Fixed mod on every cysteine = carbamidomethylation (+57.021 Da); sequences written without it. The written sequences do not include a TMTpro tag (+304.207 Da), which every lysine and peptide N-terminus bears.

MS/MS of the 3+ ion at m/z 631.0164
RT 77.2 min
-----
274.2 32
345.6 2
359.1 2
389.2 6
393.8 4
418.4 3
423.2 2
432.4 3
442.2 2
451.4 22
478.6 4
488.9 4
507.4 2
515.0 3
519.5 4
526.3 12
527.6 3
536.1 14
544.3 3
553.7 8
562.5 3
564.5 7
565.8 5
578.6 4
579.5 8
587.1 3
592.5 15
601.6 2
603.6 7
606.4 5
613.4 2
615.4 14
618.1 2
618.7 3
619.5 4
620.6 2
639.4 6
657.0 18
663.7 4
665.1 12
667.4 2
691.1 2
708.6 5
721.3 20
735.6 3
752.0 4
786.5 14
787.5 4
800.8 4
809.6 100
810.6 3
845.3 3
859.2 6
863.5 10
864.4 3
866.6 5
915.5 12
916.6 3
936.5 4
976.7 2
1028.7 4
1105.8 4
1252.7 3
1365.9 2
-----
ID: LTSEQLEFIHDVR
ID confidence: 99%
Molecular formula: C78[13C]7H136N20[15N]2O26
Precursor mass error: +5.4 ppm
Share of listed intensity explained: 54%
Bonds covered: 12 of 12
Organism: Homo sapiens
Neutral mass: 1890.027 Da
Order not fixed by the main ion series: none
Marked peaks: 274.2 y2+, 389.2 y3+, 393.8 y6++, 418.4 b1+, 488.9 b6++, 515.0 y8++, 519.5 b2+, 526.3 y4+, 544.3 b7-H2O++, 553.7 b7++, 606.4 b3+, 639.4 y5+, 735.6 b4+, 752.0 b10++, 786.5 y6+, 787.5 y6+ 13C, 809.6 b11++, 859.2 b12++, 863.5 b5+, 864.4 b5+ 13C, 915.5 y7+, 916.6 y7+ 13C, 976.7 b6+, 1028.7 y8+, 1105.8 b7+, 1252.7 b8+, 1365.9 b9+

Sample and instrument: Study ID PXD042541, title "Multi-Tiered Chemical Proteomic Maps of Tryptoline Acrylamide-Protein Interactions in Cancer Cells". Species: Homo sapiens. The sample: strain: Ramos; material: cells. Digestion was done with trypsin. How were the ions fragmented? By CID. Low-resolution MS/MS; allow 0.5 m/z on fragment masses.